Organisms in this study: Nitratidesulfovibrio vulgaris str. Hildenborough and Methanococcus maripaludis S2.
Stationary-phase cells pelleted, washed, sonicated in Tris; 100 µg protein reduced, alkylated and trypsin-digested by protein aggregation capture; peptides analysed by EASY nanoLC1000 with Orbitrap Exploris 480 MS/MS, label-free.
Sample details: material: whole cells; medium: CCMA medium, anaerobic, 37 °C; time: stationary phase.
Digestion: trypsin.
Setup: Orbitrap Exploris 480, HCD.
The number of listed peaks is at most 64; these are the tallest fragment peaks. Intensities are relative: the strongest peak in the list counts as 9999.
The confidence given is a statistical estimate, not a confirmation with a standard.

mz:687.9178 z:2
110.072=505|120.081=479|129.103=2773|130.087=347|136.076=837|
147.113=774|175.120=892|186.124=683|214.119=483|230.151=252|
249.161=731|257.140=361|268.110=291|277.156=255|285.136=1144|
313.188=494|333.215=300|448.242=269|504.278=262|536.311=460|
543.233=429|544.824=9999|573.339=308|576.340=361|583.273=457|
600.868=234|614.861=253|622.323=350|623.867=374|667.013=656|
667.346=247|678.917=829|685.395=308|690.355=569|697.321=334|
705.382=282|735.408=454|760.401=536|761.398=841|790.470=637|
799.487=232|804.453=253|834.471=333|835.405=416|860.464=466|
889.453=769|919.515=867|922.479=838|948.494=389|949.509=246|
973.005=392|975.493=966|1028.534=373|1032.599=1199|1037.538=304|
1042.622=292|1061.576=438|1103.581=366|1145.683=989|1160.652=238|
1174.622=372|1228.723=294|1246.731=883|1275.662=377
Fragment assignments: 147.113 y1 | 333.215 y3 | 448.242 y4 | 576.340 y5 | 790.470 y7 | 919.515 y8 | 1032.599 y9 | 1145.683 y10 | 573.339 y10++ | 1246.731 y11 | 623.867 y11++ | 230.151 b2 | 1042.622 b9 | 1228.723 b11 | 614.861 b11++ | 129.103 y1-H2O | 130.087 y1-NH3 | 678.917 p-H2O++
What it could be:
1. KTILETLKDSVK (0.99)
Modifications: none | Formula: C61H111N15O20 | Theoretical neutral mass: 1373.8130 Da | Intensity explained: 28% | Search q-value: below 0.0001 | Protein: A-type ATP synthase subunit I (atpI, Q6LYF2) | Position in protein: 137-148 | Organism: Methanococcus maripaludis
Looks chimeric with: MFRFDKEQM[+15.9949]VIEFAGAK, charge 3, m/z 688.35; its peaks: 622.323 y6 | 697.321 b5 | 735.408 y7 | 834.471 y8